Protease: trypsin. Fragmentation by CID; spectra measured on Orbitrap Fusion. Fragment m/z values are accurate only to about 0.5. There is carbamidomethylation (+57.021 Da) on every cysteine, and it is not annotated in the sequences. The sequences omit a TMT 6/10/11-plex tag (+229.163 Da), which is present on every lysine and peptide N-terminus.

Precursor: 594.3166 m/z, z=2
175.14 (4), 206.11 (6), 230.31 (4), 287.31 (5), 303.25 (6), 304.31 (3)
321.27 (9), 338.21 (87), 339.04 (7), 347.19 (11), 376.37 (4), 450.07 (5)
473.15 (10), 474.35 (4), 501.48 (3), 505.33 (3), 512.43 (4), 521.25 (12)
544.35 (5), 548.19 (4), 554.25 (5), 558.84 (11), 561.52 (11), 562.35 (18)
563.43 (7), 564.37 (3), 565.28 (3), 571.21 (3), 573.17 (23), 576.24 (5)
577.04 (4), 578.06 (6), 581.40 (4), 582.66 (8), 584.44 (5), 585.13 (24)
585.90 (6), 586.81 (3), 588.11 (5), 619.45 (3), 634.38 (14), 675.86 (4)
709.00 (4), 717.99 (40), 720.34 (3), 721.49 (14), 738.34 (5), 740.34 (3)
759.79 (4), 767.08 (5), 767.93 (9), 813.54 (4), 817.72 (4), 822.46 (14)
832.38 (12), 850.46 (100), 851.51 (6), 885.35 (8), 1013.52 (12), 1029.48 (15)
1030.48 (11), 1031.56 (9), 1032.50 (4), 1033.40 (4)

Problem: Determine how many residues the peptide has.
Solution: 8 residues.

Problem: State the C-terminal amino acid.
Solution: Arginine (R).

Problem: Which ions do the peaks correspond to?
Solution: {"y1": 175.14, "b1": 287.31, "y2": 338.21, "b3": 521.25, "y4": 554.25, "prec-H2O++": 585.13, "b4": 634.38, "y6-H2O": 720.34, "b5": 721.49, "y6": 738.34, "a6": 822.46, "b6-H2O": 832.38, "b6": 850.46, "b6 isotope": 851.51, "b7": 1013.52}

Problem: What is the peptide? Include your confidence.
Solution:
- GYALSEYR (very high, 99%)

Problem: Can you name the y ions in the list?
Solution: y1, y2, y4 and y6.

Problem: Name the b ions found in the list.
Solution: b1, b3, b4, b5, b6 and b7.

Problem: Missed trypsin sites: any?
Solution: The peptide contains none.

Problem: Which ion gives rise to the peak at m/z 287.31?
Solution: m/z 287.31, ion b1, the first residue (G), charge 1+.